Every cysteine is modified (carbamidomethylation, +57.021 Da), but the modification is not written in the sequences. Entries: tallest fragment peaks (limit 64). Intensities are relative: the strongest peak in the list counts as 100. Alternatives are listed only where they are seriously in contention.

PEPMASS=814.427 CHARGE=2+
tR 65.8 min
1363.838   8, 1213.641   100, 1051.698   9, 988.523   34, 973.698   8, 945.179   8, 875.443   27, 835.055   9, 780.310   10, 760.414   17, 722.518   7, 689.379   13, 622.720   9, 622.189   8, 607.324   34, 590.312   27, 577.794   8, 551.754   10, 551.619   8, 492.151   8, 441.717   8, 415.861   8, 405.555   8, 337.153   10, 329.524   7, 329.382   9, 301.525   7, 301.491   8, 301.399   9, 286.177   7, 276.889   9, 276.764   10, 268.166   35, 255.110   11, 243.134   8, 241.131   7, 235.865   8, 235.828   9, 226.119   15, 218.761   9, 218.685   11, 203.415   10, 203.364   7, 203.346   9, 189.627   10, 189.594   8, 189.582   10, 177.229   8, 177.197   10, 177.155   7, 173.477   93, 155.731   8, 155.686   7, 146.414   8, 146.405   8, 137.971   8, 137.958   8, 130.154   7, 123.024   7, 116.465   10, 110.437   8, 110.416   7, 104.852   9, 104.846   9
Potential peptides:
1) ATIEPQLDAVAAICR, confident, 99%
Modified residues: only the fixed ones
Monoisotopic mass: 1626.8399 Da
Share of listed intensity explained: 34%
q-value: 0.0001
Taxon: Nitratidesulfovibrio vulgaris
Residues the ladder does not order: A1-I3, P5-Q6, A11-R15
Fragment matches:
590.312  y5
689.379  y6
760.414  y7
875.443  y8
988.523  y9
1213.641  y11
607.324  y11^2+
286.177  b3
268.166  b3-18

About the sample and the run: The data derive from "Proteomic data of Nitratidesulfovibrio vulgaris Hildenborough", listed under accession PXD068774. Species: Nitratidesulfovibrio vulgaris str. Hildenborough. Conditions of this sample: strain: Hildenborough DSM 644; material: whole cell pellet; treatment: no sulfamethoxazole; dose: 0 µM; medium: hydrogen, acetate, sulfate; time: day 31, late stationary phase; extract: tryptic digest of crude extract. Peptides were generated by digestion with trypsin. Recorded with HCD fragmentation (instrument: Orbitrap Fusion).